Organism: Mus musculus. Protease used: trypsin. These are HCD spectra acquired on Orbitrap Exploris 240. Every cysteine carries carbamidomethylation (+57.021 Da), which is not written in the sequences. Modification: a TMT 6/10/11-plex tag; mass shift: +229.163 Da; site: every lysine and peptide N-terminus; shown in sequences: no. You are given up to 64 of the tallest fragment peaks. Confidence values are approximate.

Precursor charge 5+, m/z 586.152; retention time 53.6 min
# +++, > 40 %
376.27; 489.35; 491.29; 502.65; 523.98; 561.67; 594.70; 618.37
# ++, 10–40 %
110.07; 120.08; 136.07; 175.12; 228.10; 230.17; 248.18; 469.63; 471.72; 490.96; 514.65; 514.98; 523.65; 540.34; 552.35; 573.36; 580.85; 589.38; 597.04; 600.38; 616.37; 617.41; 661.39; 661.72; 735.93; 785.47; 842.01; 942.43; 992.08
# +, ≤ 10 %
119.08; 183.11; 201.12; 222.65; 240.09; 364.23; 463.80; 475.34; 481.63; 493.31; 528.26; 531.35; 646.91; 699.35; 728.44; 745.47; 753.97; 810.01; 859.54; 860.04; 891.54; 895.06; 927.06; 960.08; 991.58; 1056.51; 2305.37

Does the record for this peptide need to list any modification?
Yes. The peptide carries the following: oxidation on M3.

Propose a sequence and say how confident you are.
KKM[Oxidation]QHNVLVAEVTQQLK (0.99)

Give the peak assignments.
376.27 [y1], 489.35 [y2], 617.41 [y3], 745.47 [y4], 735.93 [b6++], 490.96 [b6+++], 785.47 [b7++], 523.98 [b7+++], 842.01 [b8++], 561.67 [b8+++], 891.54 [b9++], 594.70 [b9+++], 927.06 [b10++], 618.37 [b10+++], 991.58 [b11++], 661.39 [b11+++], 600.38 [y3-NH3], 728.44 [y4-NH3], 183.11 [internal VT-H2O], 201.12 [internal VT], 110.07 [immonium H], 230.17 [cleaved tag], 491.29 [b6+++ isotope], 992.08 [b11++ isotope]